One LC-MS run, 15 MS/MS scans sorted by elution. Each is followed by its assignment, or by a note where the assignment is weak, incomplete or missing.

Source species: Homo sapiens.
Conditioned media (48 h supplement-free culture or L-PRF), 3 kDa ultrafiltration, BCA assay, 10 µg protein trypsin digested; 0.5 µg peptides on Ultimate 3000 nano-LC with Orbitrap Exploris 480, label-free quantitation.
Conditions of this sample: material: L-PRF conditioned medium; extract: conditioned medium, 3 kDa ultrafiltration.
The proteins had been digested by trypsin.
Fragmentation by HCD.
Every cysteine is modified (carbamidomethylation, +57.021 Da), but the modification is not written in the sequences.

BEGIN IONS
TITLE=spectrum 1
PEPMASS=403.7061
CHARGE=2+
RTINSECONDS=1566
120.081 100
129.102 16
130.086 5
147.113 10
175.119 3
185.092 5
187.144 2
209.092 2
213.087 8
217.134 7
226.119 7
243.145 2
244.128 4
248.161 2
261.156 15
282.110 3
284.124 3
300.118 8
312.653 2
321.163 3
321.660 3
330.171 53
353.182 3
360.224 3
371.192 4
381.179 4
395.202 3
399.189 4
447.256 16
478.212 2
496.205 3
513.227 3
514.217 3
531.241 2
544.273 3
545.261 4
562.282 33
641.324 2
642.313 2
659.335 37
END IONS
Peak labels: 120.081 [imm. F], 129.102 [y1-H2O], 130.086 [y1-NH3], 147.113 [y1], 185.092 [internal PD-CO], 213.087 [internal PD], 217.134 [a2], 243.145 [y2-H2O], 244.128 [y2-NH3], 261.156 [y2], 282.110 [internal PDS-H2O], 300.118 [internal PDS], 321.163 [y6-H2O 2+], 321.660 [y6-NH3 2+], 330.171 [y6 2+], 360.224 [y3], 399.189 [internal PDSV], 447.256 [y4], 513.227 [internal PDSVN], 544.273 [y5-H2O], 545.261 [y5-NH3], 562.282 [y5], 641.324 [y6-H2O], 642.313 [y6-NH3], 659.335 [y6]
First choice: FPDSVNK
Est. probability: 0.99

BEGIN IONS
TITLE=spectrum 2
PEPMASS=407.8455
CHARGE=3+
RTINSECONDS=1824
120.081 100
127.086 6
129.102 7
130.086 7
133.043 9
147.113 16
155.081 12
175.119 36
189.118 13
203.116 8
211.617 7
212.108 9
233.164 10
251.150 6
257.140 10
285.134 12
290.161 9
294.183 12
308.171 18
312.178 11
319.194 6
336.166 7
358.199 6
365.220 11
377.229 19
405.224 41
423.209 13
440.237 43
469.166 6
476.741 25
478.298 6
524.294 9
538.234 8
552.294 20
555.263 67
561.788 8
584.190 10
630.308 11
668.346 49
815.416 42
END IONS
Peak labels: 120.081 [imm. F], 129.102 [y1-H2O], 130.086 [y1-NH3], 133.043 [imm. C(cam)], 147.113 [y1], 294.183 [y2], 365.220 [y3], 469.166 [b4], 478.298 [y4], 584.190 [b5]
First choice: HSEDDCLAFK
Est. probability: 0.95

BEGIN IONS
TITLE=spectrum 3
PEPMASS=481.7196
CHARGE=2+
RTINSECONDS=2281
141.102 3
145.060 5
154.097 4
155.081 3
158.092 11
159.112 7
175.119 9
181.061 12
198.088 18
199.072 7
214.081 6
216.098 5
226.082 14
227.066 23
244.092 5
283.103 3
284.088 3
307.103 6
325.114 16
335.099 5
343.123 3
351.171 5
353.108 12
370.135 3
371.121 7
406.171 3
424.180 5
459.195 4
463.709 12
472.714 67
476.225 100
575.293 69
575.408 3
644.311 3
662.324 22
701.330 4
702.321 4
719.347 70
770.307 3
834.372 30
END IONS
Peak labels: 145.060 [internal GS], 158.092 [y1-NH3], 175.119 [y1], 216.098 [a2], 226.082 [b2-H2O], 227.066 [b2-NH3], 244.092 [b2], 283.103 [b3-H2O], 284.088 [b3-NH3], 351.171 [y7-H2O 2+], 370.135 [b4-H2O], 371.121 [b4-NH3], 459.195 [y4-NH3], 472.714 [precursor-H2O 2+], 476.225 [y4], 575.293 [y5], 644.311 [y6-H2O], 662.324 [y6], 701.330 [y7-H2O], 702.321 [y7-NH3], 719.347 [y7], 770.307 [b8-H2O], 834.372 [y8]
First choice: QDGSVD[Dehydrated]FGR
Est. probability: 0.85
Competing matches: something else - 0.15

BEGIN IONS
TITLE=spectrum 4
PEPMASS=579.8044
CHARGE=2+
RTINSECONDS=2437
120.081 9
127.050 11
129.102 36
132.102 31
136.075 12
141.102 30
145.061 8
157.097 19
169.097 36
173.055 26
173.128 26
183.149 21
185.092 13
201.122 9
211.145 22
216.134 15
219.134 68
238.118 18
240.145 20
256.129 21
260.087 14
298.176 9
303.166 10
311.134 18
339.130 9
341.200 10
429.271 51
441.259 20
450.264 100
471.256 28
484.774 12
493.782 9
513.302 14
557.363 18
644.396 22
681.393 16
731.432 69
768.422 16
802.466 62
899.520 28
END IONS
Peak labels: 132.102 [y1], 141.102 [internal PA-CO], 145.061 [a2], 157.097 [internal SP-CO], 169.097 [internal PA], 173.055 [b2], 183.149 [internal PI-CO], 185.092 [internal SP], 201.122 [y2-H2O], 211.145 [internal PI], 216.134 [internal SK], 219.134 [y2], 238.118 [internal SPA-H2O], 256.129 [internal SPA], 260.087 [b3], 298.176 [internal PIS], 303.166 [internal SSK], 339.130 [b4-H2O], 429.271 [y4], 441.259 [y9-H2O 2+], 450.264 [y9 2+], 471.256 [internal PASSK], 484.774 [y10-H2O 2+], 493.782 [y10 2+], 557.363 [y5], 644.396 [y6], 731.432 [y7], 802.466 [y8], 899.520 [y9]
First choice: GDSPASSKPISI
Est. probability: 0.99

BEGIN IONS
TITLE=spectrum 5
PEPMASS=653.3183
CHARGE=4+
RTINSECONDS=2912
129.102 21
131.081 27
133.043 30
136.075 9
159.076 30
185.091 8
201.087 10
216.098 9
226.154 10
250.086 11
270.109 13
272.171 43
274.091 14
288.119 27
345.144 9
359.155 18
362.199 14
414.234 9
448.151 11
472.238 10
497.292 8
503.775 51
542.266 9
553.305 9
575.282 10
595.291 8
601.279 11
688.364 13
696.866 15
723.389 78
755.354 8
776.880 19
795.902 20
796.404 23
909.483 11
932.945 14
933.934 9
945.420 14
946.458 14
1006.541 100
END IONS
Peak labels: 129.102 [y1-H2O], 131.081 [a2], 133.043 [imm. C(cam)], 159.076 [b2], 185.091 [internal PS], 201.087 [internal AE], 216.098 [internal SQ], 270.109 [b3-H2O], 288.119 [b3], 359.155 [b4], 362.199 [y6 2+], 448.151 [internal CGTE], 472.238 [b5], 497.292 [y4], 503.775 [y9 2+], 553.305 [y10 2+], 601.279 [b6], 696.866 [y13 2+], 723.389 [y6], 776.880 [y14 2+], 909.483 [y8], 945.420 [b9], 1006.541 [y9]
First choice: SAEALESQELCGTEVPSVPEHGRK
Est. probability: 0.99

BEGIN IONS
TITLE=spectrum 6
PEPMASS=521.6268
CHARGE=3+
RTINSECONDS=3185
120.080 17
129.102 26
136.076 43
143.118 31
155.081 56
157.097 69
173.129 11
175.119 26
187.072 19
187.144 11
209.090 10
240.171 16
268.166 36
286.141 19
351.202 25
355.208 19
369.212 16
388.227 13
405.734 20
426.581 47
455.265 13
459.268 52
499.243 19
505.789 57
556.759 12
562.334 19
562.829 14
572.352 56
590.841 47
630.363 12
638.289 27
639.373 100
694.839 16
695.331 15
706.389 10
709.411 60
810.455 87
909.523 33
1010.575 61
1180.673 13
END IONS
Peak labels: 129.102 [a2], 155.081 [internal PG], 157.097 [b2], 175.119 [y1], 187.072 [internal GE], 268.166 [internal PGI], 286.141 [b3], 355.208 [y6 2+], 369.212 [internal PGIT], 388.227 [y3], 405.734 [y7 2+], 426.581 [y12 3+], 455.265 [y8 2+], 459.268 [y4], 505.789 [y9 2+], 562.334 [y10 2+], 572.352 [y5], 590.841 [y11 2+], 630.363 [y12-H2O 2+], 639.373 [y12 2+], 709.411 [y6], 810.455 [y7], 909.523 [y8], 1010.575 [y9], 1180.673 [y11]
First choice: VGEPGITVTHLAVNR
Est. probability: 0.99

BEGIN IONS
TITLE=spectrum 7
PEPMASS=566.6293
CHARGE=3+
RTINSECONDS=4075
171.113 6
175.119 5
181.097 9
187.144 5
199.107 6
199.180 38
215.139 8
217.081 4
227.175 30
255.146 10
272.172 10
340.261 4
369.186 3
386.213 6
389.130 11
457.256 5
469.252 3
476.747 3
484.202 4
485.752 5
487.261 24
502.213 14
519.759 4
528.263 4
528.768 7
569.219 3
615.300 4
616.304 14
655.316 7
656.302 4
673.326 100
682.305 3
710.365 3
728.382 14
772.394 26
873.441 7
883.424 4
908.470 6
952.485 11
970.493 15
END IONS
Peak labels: 171.113 [internal PT-CO], 175.119 [y1], 181.097 [internal PT-H2O], 187.144 [internal LT-CO], 199.107 [internal PT], 199.180 [a2], 215.139 [internal LT], 217.081 [internal TD], 227.175 [b2], 255.146 [y2-NH3], 272.172 [y2], 340.261 [b3], 369.186 [y3-NH3], 386.213 [y3], 389.130 [internal TDGD], 469.252 [y4-H2O], 476.747 [y9-H2O 2+], 485.752 [y9 2+], 487.261 [y4], 616.304 [y5], 655.316 [y6-H2O], 656.302 [y6-NH3], 673.326 [y6], 710.365 [b7-H2O], 728.382 [b7], 772.394 [y7], 873.441 [y8], 908.470 [b9-H2O], 952.485 [y9-H2O], 970.493 [y9]
First choice: ILLTDGDPTVGETNPR
Est. probability: 0.99

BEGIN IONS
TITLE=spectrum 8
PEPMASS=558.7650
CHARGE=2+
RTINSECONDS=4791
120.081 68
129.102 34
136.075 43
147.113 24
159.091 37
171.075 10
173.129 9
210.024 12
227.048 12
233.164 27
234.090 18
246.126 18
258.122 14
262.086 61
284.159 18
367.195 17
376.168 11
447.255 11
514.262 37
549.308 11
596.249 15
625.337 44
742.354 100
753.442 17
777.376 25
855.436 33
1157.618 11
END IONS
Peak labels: 120.081 [imm. F], 129.102 [y1-H2O], 136.075 [imm. Y], 147.113 [y1], 234.090 [a2], 262.086 [b2], 367.195 [y3], 376.168 [internal PMF], 514.262 [y4], 596.249 [internal PMFGY], 742.354 [y6], 855.436 [y7]
First choice: TCLPMFGYK
Est. probability: 0.99

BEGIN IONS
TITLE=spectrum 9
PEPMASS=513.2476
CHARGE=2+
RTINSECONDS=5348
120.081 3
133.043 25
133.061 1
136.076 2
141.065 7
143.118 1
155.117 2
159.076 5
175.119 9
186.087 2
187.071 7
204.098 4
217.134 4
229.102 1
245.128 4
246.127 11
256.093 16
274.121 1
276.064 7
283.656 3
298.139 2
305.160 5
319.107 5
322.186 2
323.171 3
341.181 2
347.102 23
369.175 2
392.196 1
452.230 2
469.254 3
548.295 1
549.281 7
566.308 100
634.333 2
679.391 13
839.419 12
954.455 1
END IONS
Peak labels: 120.081 [imm. F], 133.043 [imm. C(cam)], 159.076 [a2], 175.119 [y1], 187.071 [b2], 217.134 [internal PF-CO], 245.128 [internal PF], 246.127 [internal CI-CO], 274.121 [internal CI], 276.064 [internal DC], 283.656 [y4 2+], 305.160 [y2-NH3], 319.107 [a3], 322.186 [y2], 347.102 [b3], 392.196 [internal PFF], 452.230 [y3-NH3], 469.254 [y3], 548.295 [y4-H2O], 549.281 [y4-NH3], 566.308 [y4], 679.391 [y5], 839.419 [y6], 954.455 [y7]
First choice: ADCIPFFR
Est. probability: 0.99

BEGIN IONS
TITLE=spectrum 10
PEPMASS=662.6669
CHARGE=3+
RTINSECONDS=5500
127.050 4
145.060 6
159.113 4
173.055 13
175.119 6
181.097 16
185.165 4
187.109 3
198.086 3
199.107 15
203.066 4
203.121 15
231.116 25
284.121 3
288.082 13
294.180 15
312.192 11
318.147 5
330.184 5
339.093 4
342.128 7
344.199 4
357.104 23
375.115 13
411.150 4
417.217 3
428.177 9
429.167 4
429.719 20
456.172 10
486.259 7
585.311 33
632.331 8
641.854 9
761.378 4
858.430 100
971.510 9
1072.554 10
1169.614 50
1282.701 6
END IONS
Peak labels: 145.060 [a2], 159.113 [internal SV-CO], 173.055 [b2], 181.097 [internal PT-H2O], 187.109 [internal SV], 199.107 [internal PT], 203.066 [internal DS], 203.121 [internal VM-CO], 231.116 [internal VM], 288.082 [b3], 312.192 [internal LPT], 357.104 [b4-H2O], 375.115 [b4], 417.217 [internal SVMV], 429.719 [y7 2+], 456.172 [b5-H2O], 486.259 [y8 2+], 585.311 [y10 2+], 632.331 [y5], 641.854 [y11 2+], 761.378 [y6], 858.430 [y7], 971.510 [y8], 1072.554 [y9], 1169.614 [y10], 1282.701 [y11]
First choice: DGDSVMVLPTIPEEEAK[Formyl]K
Est. probability: 0.60
Competing matches: DGDSVMVLPTIPEEEAKK[Formyl] - 0.20; something else - 0.20

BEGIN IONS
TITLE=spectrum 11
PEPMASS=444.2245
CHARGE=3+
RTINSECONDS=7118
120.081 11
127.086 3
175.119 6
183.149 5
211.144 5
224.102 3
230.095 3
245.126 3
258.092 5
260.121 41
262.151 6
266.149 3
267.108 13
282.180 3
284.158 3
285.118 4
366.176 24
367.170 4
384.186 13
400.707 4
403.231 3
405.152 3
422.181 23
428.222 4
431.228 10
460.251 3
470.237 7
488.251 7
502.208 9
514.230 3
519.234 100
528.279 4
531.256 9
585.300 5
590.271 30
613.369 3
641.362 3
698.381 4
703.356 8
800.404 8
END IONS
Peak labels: 120.081 [imm. F], 175.119 [y1], 183.149 [internal PL-CO], 211.144 [internal PL], 230.095 [internal PC-CO], 245.126 [y2-NH3], 258.092 [internal PC], 260.121 [y4 2+], 262.151 [y2], 266.149 [internal PSV-H2O], 267.108 [b3-H2O], 282.180 [internal PLA], 284.158 [internal PSV], 285.118 [b3], 366.176 [b4-H2O], 384.186 [b4], 400.707 [y7 2+], 405.152 [y3-NH3], 422.181 [y3], 431.228 [internal PSVF], 502.208 [y4-NH3], 519.234 [y4], 528.279 [internal PSVFP], 531.256 [b5], 590.271 [y5], 641.362 [internal PSVFPL], 703.356 [y6], 800.404 [y7]
First choice: [Carbamyl]-GPSVFPLAPCSR
Est. probability: 0.90

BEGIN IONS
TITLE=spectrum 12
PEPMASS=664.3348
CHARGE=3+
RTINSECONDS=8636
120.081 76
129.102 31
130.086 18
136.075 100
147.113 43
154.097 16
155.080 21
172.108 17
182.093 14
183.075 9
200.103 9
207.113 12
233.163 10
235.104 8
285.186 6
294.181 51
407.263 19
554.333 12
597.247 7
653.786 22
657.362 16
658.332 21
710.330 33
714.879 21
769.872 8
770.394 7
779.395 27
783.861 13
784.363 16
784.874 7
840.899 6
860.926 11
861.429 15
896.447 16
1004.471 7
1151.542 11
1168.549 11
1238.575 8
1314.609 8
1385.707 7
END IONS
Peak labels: 120.081 [imm. F], 129.102 [y1-H2O], 130.086 [y1-NH3], 136.075 [imm. Y], 147.113 [y1], 172.108 [a2], 182.093 [b2-H2O], 183.075 [b2-NH3], 200.103 [b2], 294.181 [y2], 407.263 [y3], 554.333 [y4], 597.247 [b10-H2O 2+], 653.786 [b11-H2O 2+], 657.362 [y10 2+], 658.332 [precursor-H2O 3+], 710.330 [b12-H2O 2+], 714.879 [y11 2+], 770.394 [y12-H2O 2+], 779.395 [y12 2+], 783.861 [b13-H2O 2+], 784.363 [b13-NH3 2+], 840.899 [b14-NH3 2+], 860.926 [y13 2+], 861.429 [y13 2+ M+1], 896.447 [y14 2+]
First choice: QAAYEDFDRDLIFLFK
Est. probability: 0.99

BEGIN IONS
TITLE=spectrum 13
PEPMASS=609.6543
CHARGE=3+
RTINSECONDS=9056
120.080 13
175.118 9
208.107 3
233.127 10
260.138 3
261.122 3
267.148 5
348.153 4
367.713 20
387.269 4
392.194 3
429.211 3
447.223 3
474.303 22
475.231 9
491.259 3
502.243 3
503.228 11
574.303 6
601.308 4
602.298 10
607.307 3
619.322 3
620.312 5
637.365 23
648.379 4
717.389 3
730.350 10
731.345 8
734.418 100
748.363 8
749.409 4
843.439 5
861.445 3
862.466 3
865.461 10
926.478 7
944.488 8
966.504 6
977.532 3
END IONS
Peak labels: 120.080 [imm. F], 175.118 [y1], 208.107 [b2-H2O], 233.127 [internal PY-CO], 261.122 [internal PY], 348.153 [internal PYS], 367.713 [y6 2+], 387.269 [y3], 392.194 [internal PFF], 447.223 [internal PYSV], 474.303 [y4], 502.243 [b4-H2O], 503.228 [b4-NH3], 601.308 [b5-H2O], 602.298 [b5-NH3], 619.322 [b5], 637.365 [y5], 717.389 [y6-NH3], 730.350 [b6-H2O], 731.345 [b6-NH3], 734.418 [y6], 748.363 [b6], 843.439 [b7-H2O], 861.445 [b7], 865.461 [y7], 944.488 [b8-H2O], 966.504 [y8]
First choice: QPFFVELTMPYSVIR
Est. probability: 0.99

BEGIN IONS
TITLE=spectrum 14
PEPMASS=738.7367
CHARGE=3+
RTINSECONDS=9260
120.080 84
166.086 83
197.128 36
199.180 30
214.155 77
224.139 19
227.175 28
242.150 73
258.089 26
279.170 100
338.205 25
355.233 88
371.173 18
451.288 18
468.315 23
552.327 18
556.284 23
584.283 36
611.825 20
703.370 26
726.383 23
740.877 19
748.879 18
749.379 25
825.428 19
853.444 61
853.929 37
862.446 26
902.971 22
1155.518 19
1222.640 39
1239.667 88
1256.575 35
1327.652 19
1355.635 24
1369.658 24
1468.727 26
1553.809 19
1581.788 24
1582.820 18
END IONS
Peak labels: 120.080 [imm. F], 166.086 [y1], 199.180 [internal LL-CO], 214.155 [a2], 224.139 [b2-H2O], 227.175 [internal LL], 242.150 [b2], 258.089 [internal PC], 279.170 [y2], 338.205 [b3-NH3], 355.233 [b3], 371.173 [internal PCI], 451.288 [b4-NH3], 468.315 [b4], 584.283 [internal PCIGGV], 611.825 [b11-NH3 2+], 748.879 [b13 2+], 749.379 [b13 2+ M+1], 853.929 [b16-NH3 2+], 862.446 [b16 2+], 902.971 [b17-H2O 2+], 1222.640 [b11-NH3], 1239.667 [b11]
First choice: QLLLTADDRVNPCIGGVILF
Est. probability: 0.90

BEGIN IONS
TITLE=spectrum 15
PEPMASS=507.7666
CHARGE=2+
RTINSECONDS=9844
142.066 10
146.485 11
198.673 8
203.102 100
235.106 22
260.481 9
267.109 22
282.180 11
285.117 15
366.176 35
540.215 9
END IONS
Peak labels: 203.102 [y2], 235.106 [b2]
First choice: FSALQPPAPS
Est. probability: 0.55
Competing matches: something else - 0.45